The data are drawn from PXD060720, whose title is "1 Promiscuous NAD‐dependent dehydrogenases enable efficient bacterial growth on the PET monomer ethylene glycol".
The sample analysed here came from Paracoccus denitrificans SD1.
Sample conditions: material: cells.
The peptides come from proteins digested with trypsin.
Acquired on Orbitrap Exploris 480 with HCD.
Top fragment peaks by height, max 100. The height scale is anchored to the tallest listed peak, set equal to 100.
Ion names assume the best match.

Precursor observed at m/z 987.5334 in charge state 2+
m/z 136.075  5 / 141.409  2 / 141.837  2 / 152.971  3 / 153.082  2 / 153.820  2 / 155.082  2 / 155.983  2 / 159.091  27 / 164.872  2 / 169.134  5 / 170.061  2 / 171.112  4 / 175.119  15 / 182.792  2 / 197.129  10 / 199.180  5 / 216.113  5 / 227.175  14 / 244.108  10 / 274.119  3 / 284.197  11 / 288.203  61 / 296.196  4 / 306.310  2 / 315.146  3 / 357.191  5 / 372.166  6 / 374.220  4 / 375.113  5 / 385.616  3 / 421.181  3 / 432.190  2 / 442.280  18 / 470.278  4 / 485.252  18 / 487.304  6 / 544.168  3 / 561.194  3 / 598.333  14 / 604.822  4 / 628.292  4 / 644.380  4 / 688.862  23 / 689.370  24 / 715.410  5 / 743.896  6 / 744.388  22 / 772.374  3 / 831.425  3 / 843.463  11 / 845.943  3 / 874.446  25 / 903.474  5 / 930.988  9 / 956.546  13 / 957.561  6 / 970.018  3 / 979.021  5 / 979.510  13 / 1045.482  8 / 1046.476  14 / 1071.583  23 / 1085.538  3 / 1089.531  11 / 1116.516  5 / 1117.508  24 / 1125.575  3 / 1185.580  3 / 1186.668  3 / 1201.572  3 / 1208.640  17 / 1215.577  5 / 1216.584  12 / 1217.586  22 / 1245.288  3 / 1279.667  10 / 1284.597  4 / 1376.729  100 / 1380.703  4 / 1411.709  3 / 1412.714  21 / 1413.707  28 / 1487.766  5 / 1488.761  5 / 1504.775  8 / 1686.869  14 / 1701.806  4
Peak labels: 175.119 [y1], 288.203 [y2], 644.380 [y6], 715.410 [y7], 843.463 [y8], 956.546 [y9], 1071.583 [y10], 1208.640 [y11], 604.822 [y11++], 1279.667 [y12], 1376.729 [y13], 688.862 [y13++], 1504.775 [y14], 845.943 [y15++], 874.446 [y16++], 930.988 [y17++], 227.175 [b2], 284.197 [b3], 470.278 [b4], 598.333 [b5], 903.474 [b8], 1686.869 [b16], 1487.766 [y14-NH3], 743.896 [y14-H2O++], 744.388 [y14-NH3++], 199.180 [a2], 442.280 [a4], 979.021 [precursor-NH3++], 171.112 [internal LG], 216.113 [internal GW-CO], 244.108 [internal GW], 315.146 [internal WQ], 357.191 [internal LGW], 372.166 [internal GWQ], 421.181 [internal PAHD], 485.252 [internal LGWQ], 159.091 [immonium W], 689.370 [y13++ 13C], 1488.761 [y14-NH3 13C]
Top hit: ILGWQPAHDLQAGLADLR
ID confidence: confident, 99%
Theoretical neutral mass: 1973.0483 Da | Bond coverage: 14 of 17 | From protein: NAD-dependent epimerase/dehydratase (Pden_3553, A1B7X9) | Location: 275-292 | Neutral mass: 1973.052 Da | Order taken from the database: G13-D16